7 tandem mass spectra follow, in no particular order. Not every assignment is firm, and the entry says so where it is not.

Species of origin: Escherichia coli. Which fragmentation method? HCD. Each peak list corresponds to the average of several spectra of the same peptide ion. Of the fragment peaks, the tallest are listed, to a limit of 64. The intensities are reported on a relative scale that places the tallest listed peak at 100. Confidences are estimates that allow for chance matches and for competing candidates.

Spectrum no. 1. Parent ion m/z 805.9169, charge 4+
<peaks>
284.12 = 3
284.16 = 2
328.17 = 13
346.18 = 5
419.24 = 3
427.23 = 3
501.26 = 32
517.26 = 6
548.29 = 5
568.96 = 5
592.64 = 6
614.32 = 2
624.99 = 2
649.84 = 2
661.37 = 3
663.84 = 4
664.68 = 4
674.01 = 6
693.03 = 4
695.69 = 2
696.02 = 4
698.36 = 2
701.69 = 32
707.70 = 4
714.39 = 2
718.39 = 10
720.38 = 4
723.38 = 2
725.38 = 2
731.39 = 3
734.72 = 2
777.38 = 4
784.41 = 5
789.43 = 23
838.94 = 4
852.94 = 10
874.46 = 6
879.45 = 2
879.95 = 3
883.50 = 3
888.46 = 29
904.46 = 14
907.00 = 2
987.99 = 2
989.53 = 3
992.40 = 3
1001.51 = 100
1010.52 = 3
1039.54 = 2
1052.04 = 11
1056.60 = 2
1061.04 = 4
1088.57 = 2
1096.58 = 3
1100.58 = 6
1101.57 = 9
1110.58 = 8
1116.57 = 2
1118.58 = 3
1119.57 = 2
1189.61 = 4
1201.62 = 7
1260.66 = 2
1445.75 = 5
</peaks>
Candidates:
* KATSEPYLVEAHIGAHAPFTVPDAGLEMLR (confidence 0.99)
Backbone bonds with an ion: 20 of 29
Fragment assignments:
<peaks>
284.12 = 3 (internal PDA)
284.16 = 2 (b3-NH3)
328.17 = 13 (internal PFT-H2O)
346.18 = 5 (internal PFT)
419.24 = 3 (y3)
427.23 = 3 (n/a)
501.26 = 32 (y9++)
517.26 = 6 (b5)
548.29 = 5 (y4)
568.96 = 5 (b16+++)
592.64 = 6 (b17+++)
614.32 = 2 (n/a)
624.99 = 2 (b18+++)
649.84 = 2 (n/a)
661.37 = 3 (y5)
663.84 = 4 (b12++)
664.68 = 4 (n/a)
674.01 = 6 (b19+++)
693.03 = 4 (n/a)
695.69 = 2 (n/a)
696.02 = 4 (n/a)
698.36 = 2 (n/a)
701.69 = 32 (y20+++)
707.70 = 4 (b20+++)
714.39 = 2 (n/a)
718.39 = 10 (y6)
720.38 = 4 (b13++)
723.38 = 2 (y13++)
725.38 = 2 (n/a)
731.39 = 3 (n/a)
734.72 = 2 (n/a)
777.38 = 4 (b7)
784.41 = 5 (b15++)
789.43 = 23 (y7)
838.94 = 4 (n/a)
852.94 = 10 (b16++)
874.46 = 6 (n/a)
879.45 = 2 (b17-H2O++)
879.95 = 3 (b17-H2O++ isotope)
883.50 = 3 (n/a)
888.46 = 29 (b17++)
904.46 = 14 (y8)
907.00 = 2 (n/a)
987.99 = 2 (n/a)
989.53 = 3 (b9)
992.40 = 3 (n/a)
1001.51 = 100 (y9)
1010.52 = 3 (b19++)
1039.54 = 2 (n/a)
1052.04 = 11 (y20++)
1056.60 = 2 (n/a)
1061.04 = 4 (b20++)
1088.57 = 2 (n/a)
1096.58 = 3 (n/a)
1100.58 = 6 (y10)
1101.57 = 9 (n/a)
1110.58 = 8 (b21++)
1116.57 = 2 (y21++)
1118.58 = 3 (b10)
1119.57 = 2 (b10 isotope)
1189.61 = 4 (b11)
1201.62 = 7 (y11)
1260.66 = 2 (n/a)
1445.75 = 5 (y13)
</peaks>

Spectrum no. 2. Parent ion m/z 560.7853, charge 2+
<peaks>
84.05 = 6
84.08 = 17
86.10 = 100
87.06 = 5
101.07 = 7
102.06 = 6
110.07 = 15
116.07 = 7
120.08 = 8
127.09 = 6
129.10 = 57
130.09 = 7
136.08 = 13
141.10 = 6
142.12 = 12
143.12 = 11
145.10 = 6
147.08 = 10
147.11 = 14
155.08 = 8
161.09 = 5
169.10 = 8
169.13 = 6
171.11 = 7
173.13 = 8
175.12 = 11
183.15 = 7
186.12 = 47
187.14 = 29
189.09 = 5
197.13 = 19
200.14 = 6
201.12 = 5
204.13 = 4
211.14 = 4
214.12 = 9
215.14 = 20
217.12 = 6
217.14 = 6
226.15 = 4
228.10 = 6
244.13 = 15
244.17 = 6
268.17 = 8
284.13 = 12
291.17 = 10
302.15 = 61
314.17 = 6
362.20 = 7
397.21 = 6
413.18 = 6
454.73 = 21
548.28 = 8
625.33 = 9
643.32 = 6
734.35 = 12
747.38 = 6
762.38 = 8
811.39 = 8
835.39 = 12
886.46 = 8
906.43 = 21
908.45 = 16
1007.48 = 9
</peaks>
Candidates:
* ITATGEWASGK (confidence 0.99)
Backbone bonds with an ion: 9 of 10
Fragment assignments:
<peaks>
84.05 = 6 (immonium E-H2O)
84.08 = 17 (immonium K-NH3)
86.10 = 100 (immonium L/I)
87.06 = 5 (n/a)
101.07 = 7 (n/a)
102.06 = 6 (immonium E)
110.07 = 15 (n/a)
116.07 = 7 (n/a)
120.08 = 8 (n/a)
127.09 = 6 (n/a)
129.10 = 57 (y1-H2O)
130.09 = 7 (y1-NH3)
136.08 = 13 (n/a)
141.10 = 6 (n/a)
142.12 = 12 (n/a)
143.12 = 11 (n/a)
145.10 = 6 (n/a)
147.08 = 10 (n/a)
147.11 = 14 (y1)
155.08 = 8 (n/a)
161.09 = 5 (n/a)
169.10 = 8 (n/a)
169.13 = 6 (n/a)
171.11 = 7 (n/a)
173.13 = 8 (n/a)
175.12 = 11 (n/a)
183.15 = 7 (n/a)
186.12 = 47 (y2-H2O)
187.14 = 29 (a2)
189.09 = 5 (n/a)
197.13 = 19 (b2-H2O)
200.14 = 6 (n/a)
201.12 = 5 (n/a)
204.13 = 4 (y2)
211.14 = 4 (n/a)
214.12 = 9 (n/a)
215.14 = 20 (b2)
217.12 = 6 (n/a)
217.14 = 6 (n/a)
226.15 = 4 (n/a)
228.10 = 6 (n/a)
244.13 = 15 (n/a)
244.17 = 6 (n/a)
268.17 = 8 (b3-H2O)
284.13 = 12 (n/a)
291.17 = 10 (y3)
302.15 = 61 (n/a)
314.17 = 6 (n/a)
362.20 = 7 (y4)
397.21 = 6 (n/a)
413.18 = 6 (n/a)
454.73 = 21 (n/a)
548.28 = 8 (y5)
625.33 = 9 (n/a)
643.32 = 6 (n/a)
734.35 = 12 (y7)
747.38 = 6 (n/a)
762.38 = 8 (n/a)
811.39 = 8 (n/a)
835.39 = 12 (y8)
886.46 = 8 (n/a)
906.43 = 21 (y9)
908.45 = 16 (n/a)
1007.48 = 9 (y10)
</peaks>

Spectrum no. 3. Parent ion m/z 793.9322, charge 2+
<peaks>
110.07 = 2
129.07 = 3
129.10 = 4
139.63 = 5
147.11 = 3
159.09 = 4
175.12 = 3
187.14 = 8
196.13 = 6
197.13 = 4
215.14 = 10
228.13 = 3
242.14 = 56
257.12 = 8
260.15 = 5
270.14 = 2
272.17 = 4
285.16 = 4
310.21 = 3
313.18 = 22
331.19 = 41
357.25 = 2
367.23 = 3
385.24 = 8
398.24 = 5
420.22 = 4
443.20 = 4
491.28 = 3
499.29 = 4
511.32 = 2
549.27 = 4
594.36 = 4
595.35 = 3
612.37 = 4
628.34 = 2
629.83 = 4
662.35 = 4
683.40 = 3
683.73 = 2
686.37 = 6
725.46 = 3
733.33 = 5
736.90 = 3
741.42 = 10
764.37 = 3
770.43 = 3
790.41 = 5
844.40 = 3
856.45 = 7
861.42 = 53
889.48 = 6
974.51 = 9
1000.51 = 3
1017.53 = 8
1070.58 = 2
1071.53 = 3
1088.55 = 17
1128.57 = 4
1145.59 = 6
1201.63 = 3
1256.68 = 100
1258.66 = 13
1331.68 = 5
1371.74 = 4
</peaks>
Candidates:
* ITIGLN[Deamidated]LPSGEMGRK (confidence 0.99)
Backbone bonds with an ion: 7 of 14
Fragment assignments:
<peaks>
110.07 = 2 (n/a)
129.07 = 3 (n/a)
129.10 = 4 (y1-H2O)
139.63 = 5 (n/a)
147.11 = 3 (y1)
159.09 = 4 (n/a)
175.12 = 3 (n/a)
187.14 = 8 (a2)
196.13 = 6 (n/a)
197.13 = 4 (b2-H2O)
215.14 = 10 (b2)
228.13 = 3 (n/a)
242.14 = 56 (n/a)
257.12 = 8 (n/a)
260.15 = 5 (n/a)
270.14 = 2 (n/a)
272.17 = 4 (n/a)
285.16 = 4 (n/a)
310.21 = 3 (b3-H2O)
313.18 = 22 (n/a)
331.19 = 41 (n/a)
357.25 = 2 (a4)
367.23 = 3 (b4-H2O)
385.24 = 8 (b4)
398.24 = 5 (n/a)
420.22 = 4 (n/a)
443.20 = 4 (n/a)
491.28 = 3 (y4)
499.29 = 4 (n/a)
511.32 = 2 (n/a)
549.27 = 4 (n/a)
594.36 = 4 (n/a)
595.35 = 3 (n/a)
612.37 = 4 (n/a)
628.34 = 2 (n/a)
629.83 = 4 (n/a)
662.35 = 4 (n/a)
683.40 = 3 (n/a)
683.73 = 2 (n/a)
686.37 = 6 (n/a)
725.46 = 3 (n/a)
733.33 = 5 (n/a)
736.90 = 3 (n/a)
741.42 = 10 (n/a)
764.37 = 3 (y7)
770.43 = 3 (n/a)
790.41 = 5 (n/a)
844.40 = 3 (y8-NH3)
856.45 = 7 (n/a)
861.42 = 53 (y8)
889.48 = 6 (n/a)
974.51 = 9 (y9)
1000.51 = 3 (n/a)
1017.53 = 8 (n/a)
1070.58 = 2 (n/a)
1071.53 = 3 (y10-H2O)
1088.55 = 17 (n/a)
1128.57 = 4 (n/a)
1145.59 = 6 (n/a)
1201.63 = 3 (n/a)
1256.68 = 100 (n/a)
1258.66 = 13 (n/a)
1331.68 = 5 (n/a)
1371.74 = 4 (n/a)
</peaks>

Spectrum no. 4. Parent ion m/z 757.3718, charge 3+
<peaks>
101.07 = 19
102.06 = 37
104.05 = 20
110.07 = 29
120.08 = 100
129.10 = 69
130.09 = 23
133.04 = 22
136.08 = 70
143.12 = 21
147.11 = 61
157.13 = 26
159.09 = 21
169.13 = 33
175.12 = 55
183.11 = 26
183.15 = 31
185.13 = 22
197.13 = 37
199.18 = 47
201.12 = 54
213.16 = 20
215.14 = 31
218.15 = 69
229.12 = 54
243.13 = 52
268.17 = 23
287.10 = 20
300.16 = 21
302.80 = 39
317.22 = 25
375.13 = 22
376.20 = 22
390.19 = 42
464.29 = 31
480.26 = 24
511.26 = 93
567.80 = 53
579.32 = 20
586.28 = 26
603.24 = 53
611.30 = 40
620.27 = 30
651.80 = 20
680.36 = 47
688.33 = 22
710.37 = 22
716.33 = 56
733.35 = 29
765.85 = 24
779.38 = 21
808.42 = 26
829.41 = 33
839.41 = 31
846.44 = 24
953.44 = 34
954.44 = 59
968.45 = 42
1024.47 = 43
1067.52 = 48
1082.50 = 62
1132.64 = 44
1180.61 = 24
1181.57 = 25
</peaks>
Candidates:
* IDGNYGIILEVN[Deamidated]C[Carbamidomethyl]QTDFVAK (confidence 0.75)
* IDGN[Deamidated]YGIILEVNC[Carbamidomethyl]QTDFVAK (confidence 0.25)
The peaks do not settle the modification site.
Fragment assignments (first sequence):
<peaks>
101.07 = 19 (immonium Q)
102.06 = 37 (immonium E)
104.05 = 20 (n/a)
110.07 = 29 (n/a)
120.08 = 100 (immonium F)
129.10 = 69 (y1-H2O)
130.09 = 23 (y1-NH3)
133.04 = 22 (immonium C(cam))
136.08 = 70 (immonium Y)
143.12 = 21 (n/a)
147.11 = 61 (y1)
157.13 = 26 (n/a)
159.09 = 21 (n/a)
169.13 = 33 (n/a)
175.12 = 55 (n/a)
183.11 = 26 (n/a)
183.15 = 31 (n/a)
185.13 = 22 (n/a)
197.13 = 37 (n/a)
199.18 = 47 (n/a)
201.12 = 54 (a2)
213.16 = 20 (n/a)
215.14 = 31 (n/a)
218.15 = 69 (y2)
229.12 = 54 (b2)
243.13 = 52 (n/a)
268.17 = 23 (n/a)
287.10 = 20 (internal DGN)
300.16 = 21 (n/a)
302.80 = 39 (n/a)
317.22 = 25 (y3)
375.13 = 22 (internal VN[Deamidated]C[Carbamidomethyl])
376.20 = 22 (n/a)
390.19 = 42 (n/a)
464.29 = 31 (y4)
480.26 = 24 (n/a)
511.26 = 93 (n/a)
567.80 = 53 (n/a)
579.32 = 20 (y5)
586.28 = 26 (n/a)
603.24 = 53 (b6-NH3)
611.30 = 40 (n/a)
620.27 = 30 (b6)
651.80 = 20 (n/a)
680.36 = 47 (y6)
688.33 = 22 (n/a)
710.37 = 22 (n/a)
716.33 = 56 (b7-NH3)
733.35 = 29 (b7)
765.85 = 24 (n/a)
779.38 = 21 (n/a)
808.42 = 26 (y7)
829.41 = 33 (b8-NH3)
839.41 = 31 (n/a)
846.44 = 24 (b8)
953.44 = 34 (n/a)
954.44 = 59 (n/a)
968.45 = 42 (y8)
1024.47 = 43 (n/a)
1067.52 = 48 (n/a)
1082.50 = 62 (n/a)
1132.64 = 44 (n/a)
1180.61 = 24 (n/a)
1181.57 = 25 (n/a)
</peaks>

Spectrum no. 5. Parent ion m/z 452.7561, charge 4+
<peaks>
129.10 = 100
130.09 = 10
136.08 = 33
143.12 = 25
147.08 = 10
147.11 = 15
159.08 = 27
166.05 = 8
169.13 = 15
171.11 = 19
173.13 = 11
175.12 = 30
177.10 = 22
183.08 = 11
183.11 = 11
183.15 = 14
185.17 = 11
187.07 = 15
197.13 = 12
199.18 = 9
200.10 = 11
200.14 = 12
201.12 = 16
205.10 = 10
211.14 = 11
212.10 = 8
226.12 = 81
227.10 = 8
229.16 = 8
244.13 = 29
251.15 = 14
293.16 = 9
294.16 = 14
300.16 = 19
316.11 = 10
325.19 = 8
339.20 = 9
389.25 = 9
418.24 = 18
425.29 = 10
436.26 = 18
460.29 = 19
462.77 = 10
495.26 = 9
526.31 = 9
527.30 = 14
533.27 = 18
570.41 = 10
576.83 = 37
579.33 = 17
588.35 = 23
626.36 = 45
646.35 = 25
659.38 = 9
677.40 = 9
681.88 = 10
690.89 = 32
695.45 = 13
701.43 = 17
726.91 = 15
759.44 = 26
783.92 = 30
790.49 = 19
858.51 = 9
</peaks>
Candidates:
* IKDAEVVERLEHTLR (confidence 0.99)
Backbone bonds with an ion: 9 of 14
Fragment assignments:
<peaks>
129.10 = 100 (n/a)
130.09 = 10 (n/a)
136.08 = 33 (n/a)
143.12 = 25 (n/a)
147.08 = 10 (n/a)
147.11 = 15 (n/a)
159.08 = 27 (n/a)
166.05 = 8 (n/a)
169.13 = 15 (n/a)
171.11 = 19 (n/a)
173.13 = 11 (n/a)
175.12 = 30 (y1)
177.10 = 22 (n/a)
183.08 = 11 (n/a)
183.11 = 11 (n/a)
183.15 = 14 (n/a)
185.17 = 11 (n/a)
187.07 = 15 (n/a)
197.13 = 12 (n/a)
199.18 = 9 (n/a)
200.10 = 11 (n/a)
200.14 = 12 (n/a)
201.12 = 16 (n/a)
205.10 = 10 (n/a)
211.14 = 11 (n/a)
212.10 = 8 (n/a)
226.12 = 81 (n/a)
227.10 = 8 (n/a)
229.16 = 8 (n/a)
244.13 = 29 (n/a)
251.15 = 14 (n/a)
293.16 = 9 (n/a)
294.16 = 14 (n/a)
300.16 = 19 (internal AEV)
316.11 = 10 (internal DAE)
325.19 = 8 (n/a)
339.20 = 9 (b3-H2O)
389.25 = 9 (y3)
418.24 = 18 (n/a)
425.29 = 10 (n/a)
436.26 = 18 (n/a)
460.29 = 19 (n/a)
462.77 = 10 (y7++)
495.26 = 9 (n/a)
526.31 = 9 (y4)
527.30 = 14 (y8++)
533.27 = 18 (n/a)
570.41 = 10 (n/a)
576.83 = 37 (y9++)
579.33 = 17 (n/a)
588.35 = 23 (n/a)
626.36 = 45 (y10++)
646.35 = 25 (n/a)
659.38 = 9 (n/a)
677.40 = 9 (n/a)
681.88 = 10 (y11-H2O++)
690.89 = 32 (y11++)
695.45 = 13 (n/a)
701.43 = 17 (n/a)
726.91 = 15 (n/a)
759.44 = 26 (n/a)
783.92 = 30 (y13++)
790.49 = 19 (n/a)
858.51 = 9 (n/a)
</peaks>

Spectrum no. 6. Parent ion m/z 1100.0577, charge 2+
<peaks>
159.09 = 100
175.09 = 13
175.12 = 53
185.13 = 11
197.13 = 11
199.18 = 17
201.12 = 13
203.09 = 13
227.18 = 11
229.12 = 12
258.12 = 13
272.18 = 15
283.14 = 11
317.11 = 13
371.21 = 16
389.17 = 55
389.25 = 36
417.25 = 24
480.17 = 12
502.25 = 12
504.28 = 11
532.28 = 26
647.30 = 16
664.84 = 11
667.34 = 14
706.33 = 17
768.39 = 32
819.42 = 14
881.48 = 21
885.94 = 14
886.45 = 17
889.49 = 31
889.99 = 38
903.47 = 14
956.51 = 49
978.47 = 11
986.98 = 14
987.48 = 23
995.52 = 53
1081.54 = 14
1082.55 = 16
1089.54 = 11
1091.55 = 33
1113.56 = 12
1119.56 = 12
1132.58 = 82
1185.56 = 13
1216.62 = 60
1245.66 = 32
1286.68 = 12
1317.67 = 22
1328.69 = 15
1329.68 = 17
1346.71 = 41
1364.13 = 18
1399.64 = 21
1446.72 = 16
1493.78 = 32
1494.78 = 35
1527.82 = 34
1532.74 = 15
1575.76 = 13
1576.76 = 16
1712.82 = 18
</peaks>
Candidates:
* ILSDNYFTLHNITYDLTR (confidence 0.99)
Backbone bonds with an ion: 13 of 17
Fragment assignments:
<peaks>
159.09 = 100 (n/a)
175.09 = 13 (n/a)
175.12 = 53 (y1)
185.13 = 11 (n/a)
197.13 = 11 (n/a)
199.18 = 17 (a2)
201.12 = 13 (n/a)
203.09 = 13 (n/a)
227.18 = 11 (b2)
229.12 = 12 (n/a)
258.12 = 13 (n/a)
272.18 = 15 (n/a)
283.14 = 11 (n/a)
317.11 = 13 (internal SDN)
371.21 = 16 (n/a)
389.17 = 55 (n/a)
389.25 = 36 (y3)
417.25 = 24 (n/a)
480.17 = 12 (internal SDNY)
502.25 = 12 (n/a)
504.28 = 11 (y4)
532.28 = 26 (n/a)
647.30 = 16 (n/a)
664.84 = 11 (n/a)
667.34 = 14 (y5)
706.33 = 17 (b6)
768.39 = 32 (y6)
819.42 = 14 (n/a)
881.48 = 21 (y7)
885.94 = 14 (y14++)
886.45 = 17 (y14++ isotope)
889.49 = 31 (n/a)
889.99 = 38 (n/a)
903.47 = 14 (n/a)
956.51 = 49 (n/a)
978.47 = 11 (n/a)
986.98 = 14 (y16++)
987.48 = 23 (y16++ isotope)
995.52 = 53 (y8)
1081.54 = 14 (n/a)
1082.55 = 16 (n/a)
1089.54 = 11 (n/a)
1091.55 = 33 (prec-NH3++)
1113.56 = 12 (n/a)
1119.56 = 12 (n/a)
1132.58 = 82 (y9)
1185.56 = 13 (n/a)
1216.62 = 60 (n/a)
1245.66 = 32 (y10)
1286.68 = 12 (n/a)
1317.67 = 22 (n/a)
1328.69 = 15 (y11-H2O)
1329.68 = 17 (y11-NH3)
1346.71 = 41 (y11)
1364.13 = 18 (n/a)
1399.64 = 21 (n/a)
1446.72 = 16 (n/a)
1493.78 = 32 (y12)
1494.78 = 35 (y12 isotope)
1527.82 = 34 (n/a)
1532.74 = 15 (n/a)
1575.76 = 13 (n/a)
1576.76 = 16 (n/a)
1712.82 = 18 (n/a)
</peaks>

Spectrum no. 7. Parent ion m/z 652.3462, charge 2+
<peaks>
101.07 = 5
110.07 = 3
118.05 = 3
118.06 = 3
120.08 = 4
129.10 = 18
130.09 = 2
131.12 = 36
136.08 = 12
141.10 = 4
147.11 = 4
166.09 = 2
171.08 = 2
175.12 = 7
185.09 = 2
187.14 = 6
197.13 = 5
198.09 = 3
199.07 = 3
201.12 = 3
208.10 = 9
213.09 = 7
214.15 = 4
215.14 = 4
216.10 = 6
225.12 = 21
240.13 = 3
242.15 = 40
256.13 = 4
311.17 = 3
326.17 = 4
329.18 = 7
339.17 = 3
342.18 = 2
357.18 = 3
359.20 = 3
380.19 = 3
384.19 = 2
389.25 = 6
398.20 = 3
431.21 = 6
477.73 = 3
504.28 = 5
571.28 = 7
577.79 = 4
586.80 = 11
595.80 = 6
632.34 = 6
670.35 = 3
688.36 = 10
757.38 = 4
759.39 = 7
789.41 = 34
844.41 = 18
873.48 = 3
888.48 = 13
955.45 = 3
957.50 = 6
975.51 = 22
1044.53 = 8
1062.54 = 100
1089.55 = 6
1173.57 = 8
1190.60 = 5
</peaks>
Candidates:
* IQSSVTTRPDIS (confidence 0.99)
Backbone bonds with an ion: 7 of 11
Fragment assignments:
<peaks>
101.07 = 5 (immonium Q)
110.07 = 3 (n/a)
118.05 = 3 (n/a)
118.06 = 3 (n/a)
120.08 = 4 (n/a)
129.10 = 18 (n/a)
130.09 = 2 (n/a)
131.12 = 36 (n/a)
136.08 = 12 (n/a)
141.10 = 4 (n/a)
147.11 = 4 (n/a)
166.09 = 2 (n/a)
171.08 = 2 (n/a)
175.12 = 7 (n/a)
185.09 = 2 (internal PD-CO)
187.14 = 6 (n/a)
197.13 = 5 (n/a)
198.09 = 3 (internal QS-H2O)
199.07 = 3 (n/a)
201.12 = 3 (y2-H2O)
208.10 = 9 (n/a)
213.09 = 7 (internal PD)
214.15 = 4 (a2)
215.14 = 4 (n/a)
216.10 = 6 (internal QS)
225.12 = 21 (b2-NH3)
240.13 = 3 (n/a)
242.15 = 40 (b2)
256.13 = 4 (n/a)
311.17 = 3 (b3-H2O)
326.17 = 4 (internal PDI)
329.18 = 7 (b3)
339.17 = 3 (n/a)
342.18 = 2 (n/a)
357.18 = 3 (n/a)
359.20 = 3 (internal TTR)
380.19 = 3 (n/a)
384.19 = 2 (n/a)
389.25 = 6 (n/a)
398.20 = 3 (b4-H2O)
431.21 = 6 (y4)
477.73 = 3 (n/a)
504.28 = 5 (n/a)
571.28 = 7 (n/a)
577.79 = 4 (n/a)
586.80 = 11 (y11-H2O++)
595.80 = 6 (y11++)
632.34 = 6 (n/a)
670.35 = 3 (y6-H2O)
688.36 = 10 (y6)
757.38 = 4 (n/a)
759.39 = 7 (n/a)
789.41 = 34 (y7)
844.41 = 18 (n/a)
873.48 = 3 (b8)
888.48 = 13 (y8)
955.45 = 3 (n/a)
957.50 = 6 (y9-H2O)
975.51 = 22 (y9)
1044.53 = 8 (y10-H2O)
1062.54 = 100 (y10)
1089.55 = 6 (n/a)
1173.57 = 8 (y11-NH3)
1190.60 = 5 (y11)
</peaks>